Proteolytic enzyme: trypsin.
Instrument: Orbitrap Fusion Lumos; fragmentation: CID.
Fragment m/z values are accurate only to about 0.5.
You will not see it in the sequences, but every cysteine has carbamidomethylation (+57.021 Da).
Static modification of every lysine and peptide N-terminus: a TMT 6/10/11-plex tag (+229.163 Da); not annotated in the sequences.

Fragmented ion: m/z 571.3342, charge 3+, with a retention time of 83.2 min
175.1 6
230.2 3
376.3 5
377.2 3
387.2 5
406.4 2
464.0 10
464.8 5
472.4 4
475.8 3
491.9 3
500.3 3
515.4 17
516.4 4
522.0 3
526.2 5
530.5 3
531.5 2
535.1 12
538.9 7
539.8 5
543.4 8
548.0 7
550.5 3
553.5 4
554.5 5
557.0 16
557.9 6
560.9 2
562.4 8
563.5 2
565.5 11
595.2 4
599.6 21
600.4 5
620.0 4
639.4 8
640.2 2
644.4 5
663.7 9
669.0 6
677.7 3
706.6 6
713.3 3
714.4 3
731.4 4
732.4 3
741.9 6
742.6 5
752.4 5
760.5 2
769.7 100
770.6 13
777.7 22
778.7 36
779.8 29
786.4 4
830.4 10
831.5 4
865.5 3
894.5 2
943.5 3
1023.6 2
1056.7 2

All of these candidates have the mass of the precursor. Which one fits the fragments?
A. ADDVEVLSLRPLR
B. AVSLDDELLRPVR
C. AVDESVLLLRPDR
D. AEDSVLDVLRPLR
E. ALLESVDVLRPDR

C
b and y ions matched in the spectrum: 6 for A, 8 for B, 14 for C, 6 for D and 7 for E.

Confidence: 99%
Ions assigned: 769.7 b12 2+ or y6, 599.6 y10 2+, 515.4 b3, 535.1 y9 2+, 565.5 precursor-H2O 3+, 830.4 b6, 663.7 b10 2+, 543.4 y4, 706.6 y12 2+, 175.1 y1, 644.4 b4, 387.2 y3, 731.4 b5, 831.5 b6 13C, 516.4 b3 13C, 943.5 b7, 1056.7 b8